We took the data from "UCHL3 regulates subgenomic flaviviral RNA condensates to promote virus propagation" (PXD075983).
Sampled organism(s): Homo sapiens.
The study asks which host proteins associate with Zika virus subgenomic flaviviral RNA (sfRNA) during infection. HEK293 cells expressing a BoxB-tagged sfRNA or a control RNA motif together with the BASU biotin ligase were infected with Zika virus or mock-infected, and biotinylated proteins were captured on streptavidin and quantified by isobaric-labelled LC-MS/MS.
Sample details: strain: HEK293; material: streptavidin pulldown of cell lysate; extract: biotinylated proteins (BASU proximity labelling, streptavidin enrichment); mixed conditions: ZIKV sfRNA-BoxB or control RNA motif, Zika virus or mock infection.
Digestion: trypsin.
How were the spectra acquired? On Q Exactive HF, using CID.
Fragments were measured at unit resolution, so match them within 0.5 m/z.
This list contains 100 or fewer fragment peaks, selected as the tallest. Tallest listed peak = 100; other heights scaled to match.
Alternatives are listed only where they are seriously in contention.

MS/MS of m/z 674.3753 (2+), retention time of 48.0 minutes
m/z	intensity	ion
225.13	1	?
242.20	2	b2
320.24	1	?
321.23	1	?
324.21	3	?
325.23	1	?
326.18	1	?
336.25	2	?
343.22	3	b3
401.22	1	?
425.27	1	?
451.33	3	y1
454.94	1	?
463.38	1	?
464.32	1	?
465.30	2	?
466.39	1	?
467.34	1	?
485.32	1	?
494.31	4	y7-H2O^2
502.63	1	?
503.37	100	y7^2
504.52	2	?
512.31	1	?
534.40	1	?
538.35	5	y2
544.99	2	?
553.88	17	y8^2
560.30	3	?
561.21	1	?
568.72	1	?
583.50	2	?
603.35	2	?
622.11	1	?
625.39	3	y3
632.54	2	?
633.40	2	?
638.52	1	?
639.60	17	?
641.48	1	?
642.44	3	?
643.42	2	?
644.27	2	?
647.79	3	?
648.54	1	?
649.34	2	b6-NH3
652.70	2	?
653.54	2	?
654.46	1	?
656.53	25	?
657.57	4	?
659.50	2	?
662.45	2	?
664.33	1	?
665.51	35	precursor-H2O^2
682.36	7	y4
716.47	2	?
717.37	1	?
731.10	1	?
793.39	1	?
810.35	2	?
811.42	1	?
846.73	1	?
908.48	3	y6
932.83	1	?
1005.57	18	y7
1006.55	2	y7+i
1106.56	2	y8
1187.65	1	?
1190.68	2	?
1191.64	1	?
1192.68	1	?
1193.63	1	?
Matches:
1) QLTPPEGSSK[TMTpro] (99%)
Mods: a TMTpro tag on K10; Elemental formula: C52[13C]7H99N13[15N]2O20; Mass error: -0.4 ppm; Share of listed intensity explained: 61%; Bond coverage: 7 of 9; Observed mass: 1346.736 Da; Order not shown by the fragments: Q1-L2, P5-E6